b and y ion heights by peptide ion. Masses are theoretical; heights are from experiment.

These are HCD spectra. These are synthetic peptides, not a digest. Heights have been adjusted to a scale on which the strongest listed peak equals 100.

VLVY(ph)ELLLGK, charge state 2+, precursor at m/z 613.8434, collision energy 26
147.11 [2.0] [y1+]
204.13 [19.0] [y2+]
213.16 [64.0] [b2+]
312.23 [7.0] [b3+]
317.22 [16.0] [y3+]
430.30 [9.0] [y4+]
507.77 [73.0] [y8++]
543.39 [5.0] [y5+]
555.26 [3.0] [b4+]
564.31 [60.0] [y9++]
672.43 [8.0] [y6+]
684.30 [3.0] [b5+]
797.38 [6.0] [b6+]
910.47 [6.0] [b7+]
915.46 [47.0] [y7+]
1014.53 [100.0] [y8+]
1023.55 [3.0] [b8+]
1127.61 [8.0] [y9+]

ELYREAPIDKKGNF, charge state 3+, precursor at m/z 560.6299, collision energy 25
166.09 [21.0] [y1+]
243.13 [11.0] [b2+]
280.13 [2.0] [y2+]
297.17 [31.0] [y5++]
346.17 [5.0] [b5++]
354.69 [14.0] [y6++]
381.69 [31.0] [b6++]
430.22 [38.0] [b7++]
459.76 [100.0] [y8++]
465.25 [9.0] [y4+]
486.76 [5.0] [b8++]
495.27 [43.0] [y9++]
562.30 [3.0] [b4+]
593.34 [14.0] [y5+]
637.85 [4.0] [y11++]
672.37 [3.0] [b11++]
691.34 [23.0] [b5+]
700.88 [3.0] [b12++]
708.37 [48.0] [y6+]
719.38 [41.0] [y12++]
757.90 [18.0] [b13++]
762.38 [51.0] [b6+]
775.92 [6.0] [y13++]
821.45 [14.0] [y7+]
918.50 [22.0] [y8+]
1087.54 [7.0] [b9+]

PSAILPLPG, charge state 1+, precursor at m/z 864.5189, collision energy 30
173.09 [74.0] [y2+]
256.13 [38.0] [b3+]
369.21 [100.0] [b4+]
383.23 [32.0] [y4+]
482.30 [56.0] [b5+]
496.31 [16.0] [y5+]
579.35 [44.0] [b6+]
692.43 [19.0] [b7+]

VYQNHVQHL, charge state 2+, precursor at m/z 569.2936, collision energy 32
132.10 [4.0] [y1+]
263.14 [33.0] [b2+]
269.16 [87.0] [y2+]
317.18 [3.0] [y5++]
374.20 [7.0] [y6++]
391.20 [14.0] [b3+]
397.22 [24.0] [y3+]
435.22 [3.0] [b7++]
438.23 [20.0] [y7++]
496.29 [32.0] [y4+]
503.75 [26.0] [b8++]
505.24 [3.0] [b4+]
519.76 [100.0] [y8++]
633.35 [39.0] [y5+]
642.30 [39.0] [b5+]
741.37 [30.0] [b6+]
747.39 [65.0] [y6+]
869.43 [53.0] [b7+]
875.45 [47.0] [y7+]
1006.49 [5.0] [b8+]
1038.51 [23.0] [y8+]

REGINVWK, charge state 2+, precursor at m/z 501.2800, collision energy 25
147.11 [33.3] [y1+]
333.19 [33.3] [y2+]
570.30 [33.3] [b5+]
669.37 [100.0] [b6+]
855.45 [66.7] [b7+]

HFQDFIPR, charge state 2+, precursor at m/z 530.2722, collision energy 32
175.12 [7.0] [y1+]
272.17 [21.0] [y2+]
285.13 [74.0] [b2+]
385.26 [5.0] [y3+]
413.19 [3.0] [b3+]
461.74 [2.0] [y7++]
528.22 [14.0] [b4+]
532.32 [49.0] [y4+]
647.35 [26.0] [y5+]
675.29 [6.0] [b5+]
775.41 [100.0] [y6+]
788.37 [7.0] [b6+]
922.48 [94.0] [y7+]

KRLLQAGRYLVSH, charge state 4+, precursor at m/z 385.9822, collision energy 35
156.08 [100.0] [y1+]
199.65 [2.0] [b3++]
243.11 [40.0] [y2+]
256.19 [7.0] [b4++]
285.20 [4.0] [b2+]
342.18 [7.0] [y3+]
416.23 [8.0] [y7++]
451.75 [18.0] [y8++]
455.26 [2.0] [y4+]
462.30 [2.0] [b8++]
471.61 [4.0] [y12+++]
511.37 [5.0] [b4+]
515.78 [3.0] [y9++]
543.83 [2.0] [b9++]
600.37 [3.0] [b10++]
831.45 [2.0] [y7+]